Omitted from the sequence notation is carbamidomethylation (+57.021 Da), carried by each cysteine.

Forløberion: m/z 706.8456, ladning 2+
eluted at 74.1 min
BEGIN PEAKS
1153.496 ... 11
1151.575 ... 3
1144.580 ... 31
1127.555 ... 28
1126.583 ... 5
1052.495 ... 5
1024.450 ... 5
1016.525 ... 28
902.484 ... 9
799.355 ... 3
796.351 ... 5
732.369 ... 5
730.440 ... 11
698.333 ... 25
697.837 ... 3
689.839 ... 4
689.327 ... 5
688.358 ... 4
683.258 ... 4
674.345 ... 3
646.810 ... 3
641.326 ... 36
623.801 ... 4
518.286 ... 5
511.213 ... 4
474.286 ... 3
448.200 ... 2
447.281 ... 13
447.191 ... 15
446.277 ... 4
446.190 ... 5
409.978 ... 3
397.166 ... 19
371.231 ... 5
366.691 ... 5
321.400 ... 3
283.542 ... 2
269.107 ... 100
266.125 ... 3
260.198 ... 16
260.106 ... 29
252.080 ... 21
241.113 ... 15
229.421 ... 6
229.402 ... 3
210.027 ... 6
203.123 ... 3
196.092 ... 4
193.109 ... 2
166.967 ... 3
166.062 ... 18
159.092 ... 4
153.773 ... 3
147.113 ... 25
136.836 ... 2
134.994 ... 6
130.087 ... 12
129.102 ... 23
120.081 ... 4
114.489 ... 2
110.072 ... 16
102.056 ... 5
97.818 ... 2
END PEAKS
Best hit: MHQNGDLVEELK
Posterior probability: 0.99
Mods: none; Calculated mass: 1411.6766 Da; Explained intensity: 68%; Protein: Glutaredoxin-related protein 5, mitochondrial (Glrx5, Q80Y14); Location: 124-135; Taxon: Mus musculus; Peptide ends: one end was not made by the enzyme; Stretches of unproven order: G5-D6
Assigned peaks: 102.056: imm(E), 110.072: imm(H), 129.102: y1-H2O, 130.087: y1-NH3, 147.113: y1, 241.113: a2, 260.198: y2, 266.125: internal-HQ, 269.107: b2, 371.231: y3-H2O, 397.166: b3, 448.200: b8++, 511.213: b4, 518.286: y4, 641.326: y11++, 683.258: b6, 697.837: prec-H2O++, 698.333: prec-NH3++, 730.440: y6, 796.351: b7, 902.484: y8, 1016.525: y9, 1024.450: b9, 1126.583: y10-H2O, 1127.555: y10-NH3, 1144.580: y10, 1153.496: b10

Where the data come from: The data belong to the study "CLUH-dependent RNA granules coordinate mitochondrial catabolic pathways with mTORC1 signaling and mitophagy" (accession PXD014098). Sample species: Mus musculus. Conditions of this sample: material: primary hepatocytes; genotype: liver-specific Cluh knockout. Proteolysis: trypsin. Instrument and fragmentation method: Q Exactive, HCD.